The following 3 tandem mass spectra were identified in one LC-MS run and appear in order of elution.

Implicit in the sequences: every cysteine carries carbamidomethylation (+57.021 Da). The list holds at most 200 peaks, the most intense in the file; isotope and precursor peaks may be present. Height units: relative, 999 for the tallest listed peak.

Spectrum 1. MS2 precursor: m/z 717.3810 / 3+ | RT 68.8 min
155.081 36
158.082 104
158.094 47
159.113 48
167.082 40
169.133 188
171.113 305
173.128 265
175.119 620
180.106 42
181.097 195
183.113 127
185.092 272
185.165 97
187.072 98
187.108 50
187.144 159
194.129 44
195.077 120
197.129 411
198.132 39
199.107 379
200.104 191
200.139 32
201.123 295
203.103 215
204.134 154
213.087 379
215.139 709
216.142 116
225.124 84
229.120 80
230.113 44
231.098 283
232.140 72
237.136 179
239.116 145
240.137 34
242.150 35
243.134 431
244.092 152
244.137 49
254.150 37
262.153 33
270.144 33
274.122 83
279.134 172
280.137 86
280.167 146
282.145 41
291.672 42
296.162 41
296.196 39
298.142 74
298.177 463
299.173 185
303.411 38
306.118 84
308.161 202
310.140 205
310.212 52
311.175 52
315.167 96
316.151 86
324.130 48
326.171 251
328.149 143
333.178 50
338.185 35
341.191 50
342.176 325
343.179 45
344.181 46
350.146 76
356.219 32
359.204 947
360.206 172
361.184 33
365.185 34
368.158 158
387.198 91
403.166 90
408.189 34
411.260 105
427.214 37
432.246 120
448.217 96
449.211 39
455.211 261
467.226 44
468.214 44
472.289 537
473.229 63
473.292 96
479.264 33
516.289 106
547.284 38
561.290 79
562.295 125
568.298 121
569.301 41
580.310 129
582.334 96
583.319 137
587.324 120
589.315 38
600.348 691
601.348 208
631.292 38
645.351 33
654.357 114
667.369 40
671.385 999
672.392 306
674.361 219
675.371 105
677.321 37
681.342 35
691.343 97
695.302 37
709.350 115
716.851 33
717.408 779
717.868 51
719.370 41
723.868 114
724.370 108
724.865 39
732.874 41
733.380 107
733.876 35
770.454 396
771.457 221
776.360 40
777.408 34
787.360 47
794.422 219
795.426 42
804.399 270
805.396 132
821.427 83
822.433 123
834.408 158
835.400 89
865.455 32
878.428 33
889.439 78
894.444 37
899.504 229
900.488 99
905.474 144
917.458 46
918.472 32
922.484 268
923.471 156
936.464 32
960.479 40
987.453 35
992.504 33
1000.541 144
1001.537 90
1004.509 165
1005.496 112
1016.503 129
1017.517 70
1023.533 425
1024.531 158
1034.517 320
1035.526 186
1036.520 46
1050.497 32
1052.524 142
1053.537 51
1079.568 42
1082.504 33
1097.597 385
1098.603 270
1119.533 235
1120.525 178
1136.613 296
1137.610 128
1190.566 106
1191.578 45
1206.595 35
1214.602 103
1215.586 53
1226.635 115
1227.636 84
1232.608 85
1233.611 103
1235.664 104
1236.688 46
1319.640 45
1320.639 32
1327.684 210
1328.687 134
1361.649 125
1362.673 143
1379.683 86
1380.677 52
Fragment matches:
175.119 y1
262.153 y2
359.204 y3
180.106 y3 2+
472.289 y4
600.348 y5
671.385 y6
770.454 y7
899.504 y8
1000.541 y9
1097.597 y10
1226.635 y11
1327.684 y12
732.874 y13 2+
231.098 b2
344.181 b3
473.229 b4
822.433 b7
1052.524 b9
1379.683 b12
158.094 y1-NH3
341.191 y3-H2O
342.176 y3-NH3
582.334 y5-H2O
583.319 y5-NH3
291.672 y5-H2O 2+
654.357 y6-NH3
723.868 y13-H2O 2+
213.087 b2-H2O
326.171 b3-H2O
455.211 b4-H2O
568.298 b5-H2O
667.369 b6-H2O
905.474 b8-H2O
1034.517 b9-H2O
1232.608 b11-H2O
1361.649 b12-H2O
681.342 b12-H2O 2+
203.103 a2
1024.531 a9
167.082 internal PS-H2O
171.113 internal VA
181.097 internal PT-H2O
185.092 internal PS
187.144 internal TI-CO
197.129 internal TI-H2O
199.107 internal PT
200.104 internal AQ
201.123 internal EV-CO
215.139 internal TI
225.124 internal IE-H2O
229.120 internal EV
237.136 internal VH
239.116 internal HT
242.150 internal QL
243.134 internal IE
280.167 internal LPS-H2O
298.177 internal LPS
299.173 internal VAQ
310.140 internal TEP-H2O
328.149 internal TEP
338.185 internal VHT
350.146 internal HTE-H2O
356.219 internal IEL
368.158 internal HTE
467.226 internal VHTE
479.264 internal ELVH
198.132 internal TI-H2O isotope
216.142 internal TI isotope
244.137 internal IE isotope
343.179 y3-NH3 isotope
360.206 y3 isotope
473.292 y4 isotope
569.301 b5-H2O isotope
601.348 y5 isotope
672.392 y6 isotope
724.370 y13-H2O 2+ isotope
724.865 y13-H2O 2+ 2nd isotope
733.380 y13 2+ isotope
733.876 y13 2+ 2nd isotope
771.457 y7 isotope
1001.537 y9 isotope
1035.526 b9-H2O isotope
1036.520 b9-H2O 2nd isotope
1098.603 y10 isotope
1227.636 y11 isotope
1233.611 b11-H2O isotope
1328.687 y12 isotope
1380.677 b12 isotope
Hits:
1) ETIELVHTEPTEVAQLPSR via the M+1 peak	99%
Molecular formula: C93H153N25O33
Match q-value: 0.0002
Order taken from the database: E1-T2, L5-V6

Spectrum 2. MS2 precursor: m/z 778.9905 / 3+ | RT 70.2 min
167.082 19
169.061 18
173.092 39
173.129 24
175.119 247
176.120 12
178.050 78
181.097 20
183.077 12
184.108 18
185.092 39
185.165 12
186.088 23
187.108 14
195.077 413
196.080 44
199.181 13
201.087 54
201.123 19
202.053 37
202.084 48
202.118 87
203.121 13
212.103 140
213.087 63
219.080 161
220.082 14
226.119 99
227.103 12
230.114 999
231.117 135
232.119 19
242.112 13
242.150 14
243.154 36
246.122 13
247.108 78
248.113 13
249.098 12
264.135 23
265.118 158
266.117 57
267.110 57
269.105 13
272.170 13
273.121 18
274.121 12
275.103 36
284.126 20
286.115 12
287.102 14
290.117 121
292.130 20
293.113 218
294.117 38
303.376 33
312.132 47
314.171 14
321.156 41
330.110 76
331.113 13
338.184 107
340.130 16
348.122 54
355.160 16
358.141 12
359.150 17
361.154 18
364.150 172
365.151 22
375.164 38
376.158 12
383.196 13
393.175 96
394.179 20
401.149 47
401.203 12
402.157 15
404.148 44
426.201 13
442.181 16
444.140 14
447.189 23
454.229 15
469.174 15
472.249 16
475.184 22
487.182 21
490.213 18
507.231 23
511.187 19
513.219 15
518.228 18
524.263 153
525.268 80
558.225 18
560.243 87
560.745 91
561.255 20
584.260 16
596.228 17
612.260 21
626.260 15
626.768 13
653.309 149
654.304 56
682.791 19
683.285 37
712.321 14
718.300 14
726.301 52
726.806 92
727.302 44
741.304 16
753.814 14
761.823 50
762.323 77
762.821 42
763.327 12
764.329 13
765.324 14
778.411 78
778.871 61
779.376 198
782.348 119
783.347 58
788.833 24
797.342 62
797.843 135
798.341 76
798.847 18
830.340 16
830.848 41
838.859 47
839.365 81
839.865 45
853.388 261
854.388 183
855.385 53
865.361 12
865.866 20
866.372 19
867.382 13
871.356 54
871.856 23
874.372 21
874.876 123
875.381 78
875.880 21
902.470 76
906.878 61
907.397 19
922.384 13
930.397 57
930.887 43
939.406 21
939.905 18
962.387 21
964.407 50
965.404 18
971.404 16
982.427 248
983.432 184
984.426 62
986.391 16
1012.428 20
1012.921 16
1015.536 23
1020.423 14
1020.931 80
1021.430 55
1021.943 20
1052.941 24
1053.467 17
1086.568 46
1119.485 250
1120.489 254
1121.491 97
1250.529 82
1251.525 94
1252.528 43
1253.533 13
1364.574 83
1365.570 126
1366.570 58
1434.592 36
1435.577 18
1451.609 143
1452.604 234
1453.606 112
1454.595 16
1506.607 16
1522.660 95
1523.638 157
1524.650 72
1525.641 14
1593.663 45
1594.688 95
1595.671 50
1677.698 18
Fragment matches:
175.119 y1
338.184 y2
524.263 y3
653.309 y4
782.348 y5
853.388 y6
982.427 y7
1119.485 y8
560.243 y8 2+
1250.529 y9
1364.574 y10
682.791 y10 2+
1451.609 y11
726.301 y11 2+
1522.660 y12
761.823 y12 2+
1593.663 y13
797.342 y13 2+
230.114 b2
393.175 b3
321.156 y2-NH3
507.231 y3-NH3
764.329 y5-H2O
765.324 y5-NH3
964.407 y7-H2O
1434.592 y11-NH3
788.833 y13-NH3 2+
962.387 y16-NH3 2+
212.103 b2-H2O
213.087 b2-NH3
375.164 b3-H2O
202.118 a2
173.092 internal EA-CO
183.077 internal EA-H2O
201.087 internal EA
202.084 internal SN
219.080 internal AM[Oxidation]
249.098 internal HE-H2O
264.135 internal QY-CO
265.118 internal YE-CO
267.110 internal HE
269.105 internal MH
273.121 internal ASN
275.103 internal YE-H2O
290.117 internal AM[Oxidation]A
292.130 internal QY
293.113 internal YE
330.110 internal EAM[Oxidation]-H2O
348.122 internal EAM[Oxidation]
361.154 internal AM[Oxidation]AA
364.150 internal YEA
511.187 internal YEAM[Oxidation]
176.120 y1 isotope
203.121 a2 isotope
220.082 internal AM[Oxidation] isotope
231.117 b2 isotope
232.119 b2 2nd isotope
294.117 internal YE isotope
331.113 internal EAM[Oxidation]-H2O isotope
365.151 internal YEA isotope
394.179 b3 isotope
525.268 y3 isotope
560.745 y8 2+ isotope
726.806 y11 2+ isotope
727.302 y11 2+ 2nd isotope
762.323 y12 2+ isotope
762.821 y12 2+ 2nd isotope
763.327 y12 2+ 3rd isotope
783.347 y5 isotope
797.843 y13 2+ isotope
798.341 y13 2+ 2nd isotope
798.847 y13 2+ 3rd isotope
854.388 y6 isotope
855.385 y6 2nd isotope
965.404 y7-H2O isotope
983.432 y7 isotope
984.426 y7 2nd isotope
1120.489 y8 isotope
1121.491 y8 2nd isotope
1251.525 y9 isotope
1252.528 y9 2nd isotope
1253.533 y9 3rd isotope
1365.570 y10 isotope
1366.570 y10 2nd isotope
1452.604 y11 isotope
1453.606 y11 2nd isotope
Hits:
1) TQYEAM[Oxidation]AASNMHEAEEWYR via the M+2 peak	85%
2) TQYEAM[Oxidation]AASN[Deamidated]MHEAEEWYR via the M+1 peak	15%
A deamidated peptide is hard to tell from a heavier isotope of the unmodified one.
Molecular formula: C99H141N27O35S2
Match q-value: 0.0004
Order taken from the database: T1-Q2, E4-M6

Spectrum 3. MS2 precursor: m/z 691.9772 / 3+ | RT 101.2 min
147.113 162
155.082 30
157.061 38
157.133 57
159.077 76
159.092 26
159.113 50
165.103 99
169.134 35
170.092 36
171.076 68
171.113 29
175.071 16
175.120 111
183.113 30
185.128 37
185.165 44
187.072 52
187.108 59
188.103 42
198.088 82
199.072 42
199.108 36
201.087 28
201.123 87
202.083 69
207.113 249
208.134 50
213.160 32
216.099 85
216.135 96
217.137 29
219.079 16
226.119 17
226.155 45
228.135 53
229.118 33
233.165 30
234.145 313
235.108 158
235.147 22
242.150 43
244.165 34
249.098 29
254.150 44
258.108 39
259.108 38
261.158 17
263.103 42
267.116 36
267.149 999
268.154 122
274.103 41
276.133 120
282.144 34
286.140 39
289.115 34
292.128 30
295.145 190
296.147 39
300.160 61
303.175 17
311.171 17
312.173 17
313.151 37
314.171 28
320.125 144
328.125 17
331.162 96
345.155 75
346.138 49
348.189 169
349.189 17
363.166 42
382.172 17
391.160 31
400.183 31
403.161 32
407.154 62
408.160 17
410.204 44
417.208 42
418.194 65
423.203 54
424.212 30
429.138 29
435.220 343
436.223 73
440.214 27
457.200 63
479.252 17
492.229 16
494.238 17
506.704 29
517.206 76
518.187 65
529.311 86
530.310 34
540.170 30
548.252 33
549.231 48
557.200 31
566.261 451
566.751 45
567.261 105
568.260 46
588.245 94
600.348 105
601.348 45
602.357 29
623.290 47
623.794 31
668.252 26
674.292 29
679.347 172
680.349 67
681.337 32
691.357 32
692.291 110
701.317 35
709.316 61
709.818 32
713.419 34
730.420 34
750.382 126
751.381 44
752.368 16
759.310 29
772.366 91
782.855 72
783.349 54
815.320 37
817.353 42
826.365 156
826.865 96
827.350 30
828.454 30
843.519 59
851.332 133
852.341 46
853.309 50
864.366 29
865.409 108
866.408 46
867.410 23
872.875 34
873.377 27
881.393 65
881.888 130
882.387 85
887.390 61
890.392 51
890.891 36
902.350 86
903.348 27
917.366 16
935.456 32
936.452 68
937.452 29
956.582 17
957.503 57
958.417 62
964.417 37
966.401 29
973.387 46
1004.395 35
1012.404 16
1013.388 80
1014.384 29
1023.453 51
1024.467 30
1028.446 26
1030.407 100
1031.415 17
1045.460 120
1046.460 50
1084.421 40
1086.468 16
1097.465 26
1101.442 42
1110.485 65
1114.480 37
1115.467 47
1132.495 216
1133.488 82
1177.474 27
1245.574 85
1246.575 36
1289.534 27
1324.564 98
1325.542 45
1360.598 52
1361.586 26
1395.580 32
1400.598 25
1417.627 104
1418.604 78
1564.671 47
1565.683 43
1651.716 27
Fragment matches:
147.113 y1
234.145 y2
348.189 y3
435.220 y4
566.261 y5
679.347 y6
750.382 y7
887.390 y8
1045.460 y10
1132.495 y11
566.751 y11 2+
1245.574 y12
623.290 y12 2+
1360.598 y13
1417.627 y14
709.316 y14 2+
782.855 y15 2+
1651.716 y16
826.365 y16 2+
890.392 y17 2+
295.145 b2
423.203 b3
1395.580 b13
216.135 y2-H2O
331.162 y3-NH3
417.208 y4-H2O
418.194 y4-NH3
548.252 y5-H2O
549.231 y5-NH3
1114.480 y11-H2O
1115.467 y11-NH3
1400.598 y14-NH3
817.353 y16-H2O 2+
881.393 y17-H2O 2+
881.888 y17-NH3 2+
492.229 b4-H2O
267.149 a2
157.061 internal SS-H2O
157.133 internal AI-CO
159.077 internal SA
175.071 internal SS
183.113 internal LS-H2O
185.128 internal AI
188.103 internal QS-CO
198.088 internal QS-H2O
201.123 internal LS
202.083 internal SN
207.113 internal SF-CO
216.099 internal QS
219.079 internal MS
229.118 internal DL
235.108 internal SF
276.133 internal FQ
286.140 internal GDL
289.115 internal SNS
292.128 internal SFG
320.125 internal FGD
345.155 internal FQS-H2O
363.166 internal FQS
407.154 internal SFGD
217.137 y2-H2O isotope
235.147 y2 isotope
268.154 a2 isotope
296.147 b2 isotope
349.189 y3 isotope
408.160 internal SFGD isotope
436.223 y4 isotope
567.261 y5 isotope
568.260 y5 2nd isotope
623.794 y12 2+ isotope
680.349 y6 isotope
709.818 y14 2+ isotope
751.381 y7 isotope
826.865 y16 2+ isotope
882.387 y17-NH3 2+ isotope
890.891 y17 2+ isotope
1046.460 y10 isotope
1246.575 y12 isotope
Hits:
1) FFQSFGDLSSADAIMSNSK + a sodium ion in place of a proton (+21.982 Da) (site open)	90%

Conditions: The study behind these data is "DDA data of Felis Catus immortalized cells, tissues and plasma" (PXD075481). The sample analysed here came from Felis catus. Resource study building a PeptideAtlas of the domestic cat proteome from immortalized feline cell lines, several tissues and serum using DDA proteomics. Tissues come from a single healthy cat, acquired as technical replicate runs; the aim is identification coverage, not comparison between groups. Conditions of this sample: material: brain tissue; health: healthy. enzyme=trypsin. Peptides were fragmented with HCD and the spectra were recorded on Q Exactive HF.